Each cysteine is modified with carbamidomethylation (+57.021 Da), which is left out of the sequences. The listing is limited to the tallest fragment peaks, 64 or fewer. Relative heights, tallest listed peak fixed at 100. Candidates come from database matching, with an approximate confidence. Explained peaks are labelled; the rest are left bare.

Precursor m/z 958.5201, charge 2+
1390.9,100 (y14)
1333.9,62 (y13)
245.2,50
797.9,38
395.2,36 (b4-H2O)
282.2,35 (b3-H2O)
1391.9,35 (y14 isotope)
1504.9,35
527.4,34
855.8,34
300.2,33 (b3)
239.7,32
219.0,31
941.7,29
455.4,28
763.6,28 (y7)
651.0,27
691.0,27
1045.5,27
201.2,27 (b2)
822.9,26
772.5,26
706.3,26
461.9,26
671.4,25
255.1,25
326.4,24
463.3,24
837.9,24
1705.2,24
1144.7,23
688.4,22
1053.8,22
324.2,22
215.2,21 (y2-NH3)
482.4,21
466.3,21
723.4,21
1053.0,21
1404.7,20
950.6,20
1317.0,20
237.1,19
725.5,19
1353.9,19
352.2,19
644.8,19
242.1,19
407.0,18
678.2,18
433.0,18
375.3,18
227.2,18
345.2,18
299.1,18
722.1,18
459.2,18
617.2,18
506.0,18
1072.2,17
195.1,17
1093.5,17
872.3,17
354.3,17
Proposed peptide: VTVLLGPLTGSDLTSTEGR
Confidence: high, 90%
Modified residues: none
Molecular formula: C82H142N22O30
Precursor error: -0.3 ppm
Matched intensity: 23%
Cleavages seen: 5 of 18
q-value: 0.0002
Taxon: Deinococcus radiodurans
Order taken from the database: V1-T2, P7-D12, L13-R19

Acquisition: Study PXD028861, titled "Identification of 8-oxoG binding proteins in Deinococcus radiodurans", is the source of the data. The sample originates from Deinococcus radiodurans R1 = ATCC 13939 = DSM 20539. Lysates were pulled down with biotinylated 8-oxoG or unmodified 24-mer RNA on streptavidin beads and eluted with high salt. The eluate was run briefly into SDS-PAGE and digested with trypsin in-gel. LC-MS/MS on Orbitrap, with Sequest HT spectral counting. Sample conditions: strain: R1 (ATCC 13939); material: whole-cell lysate; genotype: wild type; treatment: 8-oxoG-modified RNA bait; medium: TGY; time: harvested at OD600 0.8; extract: RNA affinity pull-down eluate. The digesting enzyme was trypsin. Fragmentation was done with HCD. Fragment tolerance: 0.5 m/z.